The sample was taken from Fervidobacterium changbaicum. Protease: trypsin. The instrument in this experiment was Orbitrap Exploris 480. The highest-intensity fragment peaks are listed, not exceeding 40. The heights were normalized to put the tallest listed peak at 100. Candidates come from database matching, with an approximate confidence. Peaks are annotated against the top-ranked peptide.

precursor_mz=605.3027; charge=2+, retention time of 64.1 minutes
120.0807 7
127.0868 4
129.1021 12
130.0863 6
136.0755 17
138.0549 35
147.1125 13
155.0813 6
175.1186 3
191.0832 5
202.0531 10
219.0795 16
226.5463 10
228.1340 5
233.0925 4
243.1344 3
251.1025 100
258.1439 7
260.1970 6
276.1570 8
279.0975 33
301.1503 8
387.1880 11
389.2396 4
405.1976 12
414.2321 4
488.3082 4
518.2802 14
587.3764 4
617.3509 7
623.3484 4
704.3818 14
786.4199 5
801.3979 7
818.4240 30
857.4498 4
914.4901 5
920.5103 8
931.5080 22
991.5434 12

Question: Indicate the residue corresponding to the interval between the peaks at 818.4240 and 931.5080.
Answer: Here the gap is 113.0840, a match for leucine or isoleucine (L/I) with its residue mass of 113.0841.

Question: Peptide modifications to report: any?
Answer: No, nothing to report.

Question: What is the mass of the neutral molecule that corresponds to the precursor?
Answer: 1208.591 Da; that is (m/z − 1.00728) times 2.

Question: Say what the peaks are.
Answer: 147.1125 -> y1 +K, 276.1570 -> y2 +E, 405.1976 -> y3 +E, 518.2802 -> y4 +I, 617.3509 -> y5 +V, 704.3818 -> y6 +S, 818.4240 -> y7 +N, 931.5080 -> y8 +L, 279.0975 -> b2 +DY, 129.1021 -> y1-H2O, 130.0863 -> y1-NH3, 258.1439 -> y2-H2O, 387.1880 -> y3-H2O, 801.3979 -> y7-NH3, 914.4901 -> y8-NH3, 251.1025 -> a2, 228.1340 -> int LN, 243.1344 -> int IE, 301.1503 -> int NSV, 414.2321 -> int LNSV, 136.0755 -> immonium Y

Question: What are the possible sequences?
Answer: DYLNSVIEEK
Confidence: 99%
Other candidates: none

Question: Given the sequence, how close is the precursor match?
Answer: From the calculated m/z, 605.3035, an error of -1.4 ppm follows.

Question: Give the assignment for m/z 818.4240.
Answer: The ion at m/z 818.4240 is y7, corresponding to the last 7 residues (NSVIEEK), charge 1+.

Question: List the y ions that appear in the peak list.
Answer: y1, y2, y3, y4, y5, y6, y7 and y8.